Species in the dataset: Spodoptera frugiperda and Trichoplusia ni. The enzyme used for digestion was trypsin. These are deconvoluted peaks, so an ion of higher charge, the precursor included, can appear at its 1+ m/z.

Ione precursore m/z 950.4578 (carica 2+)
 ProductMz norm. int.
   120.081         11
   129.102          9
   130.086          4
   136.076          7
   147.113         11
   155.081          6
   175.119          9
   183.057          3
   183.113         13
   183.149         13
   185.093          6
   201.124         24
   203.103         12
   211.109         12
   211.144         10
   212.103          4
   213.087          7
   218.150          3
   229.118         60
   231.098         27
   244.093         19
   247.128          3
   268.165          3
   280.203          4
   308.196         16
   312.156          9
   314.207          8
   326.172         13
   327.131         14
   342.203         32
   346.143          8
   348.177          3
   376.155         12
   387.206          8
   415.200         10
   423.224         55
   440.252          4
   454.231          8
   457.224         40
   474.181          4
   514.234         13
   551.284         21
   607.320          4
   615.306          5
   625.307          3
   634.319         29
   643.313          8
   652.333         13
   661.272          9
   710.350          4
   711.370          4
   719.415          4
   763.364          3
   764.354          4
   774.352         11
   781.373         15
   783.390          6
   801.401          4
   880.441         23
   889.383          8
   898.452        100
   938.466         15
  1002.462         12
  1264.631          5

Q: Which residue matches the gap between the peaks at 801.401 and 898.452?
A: Peak-to-peak difference 97.051; matches proline (P), residue mass 97.053.

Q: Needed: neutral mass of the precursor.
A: Take the m/z, subtract 1.00728, multiply what remains by 2, and you get 1898.901 Da.

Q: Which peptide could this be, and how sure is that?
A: DLM(ox)GPLMDLPPIDQTEV (almost certain, 98%)

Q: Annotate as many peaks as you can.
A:
247.13  y2
348.18  y3
801.40  y7
898.45  y8
229.12  b2
376.16  b3
643.31  b6
774.35  b7
889.38  b8
1002.46  b9
783.39  y7-H2O
880.44  y8-H2O
211.11  b2-H2O
312.16  b3-CH4SO
625.31  b6-H2O
938.47  b9-CH4SO
201.12  a2
268.17  int. GPL
308.20  int. LPP
326.17  int. DLP
415.20  int. LM(ox)GP
423.22  int. DLPP
454.23  int. PIDQ
474.18  int. DQTE
551.28  int. PPIDQ
652.33  int. PPIDQT

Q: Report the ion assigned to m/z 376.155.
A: The annotation at m/z 376.155 is b3, which stands for the first 3 residues (DLM), charge 1+.

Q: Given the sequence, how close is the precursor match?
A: We calculate m/z 950.4576, so the error is +0.3 ppm.

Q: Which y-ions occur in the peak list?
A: y2, y3, y7 and y8.